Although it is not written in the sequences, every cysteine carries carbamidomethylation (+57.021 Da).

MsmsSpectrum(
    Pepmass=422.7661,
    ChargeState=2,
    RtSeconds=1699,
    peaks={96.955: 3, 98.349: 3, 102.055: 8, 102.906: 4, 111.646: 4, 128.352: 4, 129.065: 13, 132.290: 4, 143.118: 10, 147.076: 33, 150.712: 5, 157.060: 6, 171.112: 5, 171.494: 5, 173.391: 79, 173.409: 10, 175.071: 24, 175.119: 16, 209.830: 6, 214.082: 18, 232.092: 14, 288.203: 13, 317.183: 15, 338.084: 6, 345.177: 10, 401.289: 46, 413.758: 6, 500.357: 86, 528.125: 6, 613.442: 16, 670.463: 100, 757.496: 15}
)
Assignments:
175.12: y1 +R
288.20: y2 +L
401.29: y3 +I
500.36: y4 +V
613.44: y5 +L
670.46: y6 +G
757.50: y7 +S
175.07: b2 +SS
232.09: b3 +G
345.18: b4 +L
157.06: b2-H2O
214.08: b3-H2O
147.08: a2
317.18: a4
413.76: p-H2O(2+)
143.12: internal-GL-CO
171.11: internal-GL
Match: SSGLVILR (99%)
Modified residues: none
Molecular formula: C37H69N11O11
Monoisotopic mass: 843.5178 Da
Precursor error: -0.2 ppm
Intensity explained: 73%
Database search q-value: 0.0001
Observed mass: 843.518 Da
Order not fixed by the main ion series: none

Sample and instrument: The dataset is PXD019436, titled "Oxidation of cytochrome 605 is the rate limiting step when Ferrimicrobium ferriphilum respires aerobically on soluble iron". The analysed material came from Ferrimicrobium acidiphilum DSM 19497. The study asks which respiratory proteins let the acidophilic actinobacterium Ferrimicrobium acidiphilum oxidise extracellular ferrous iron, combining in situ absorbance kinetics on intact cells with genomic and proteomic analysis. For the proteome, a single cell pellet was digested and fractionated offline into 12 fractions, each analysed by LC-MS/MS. Recorded for this sample: run type: fraction series; strain: DSM 19497; material: cells; fraction: basic reverse phase fraction 09. Digestion: trypsin. Instrument and fragmentation method: Orbitrap Fusion, HCD.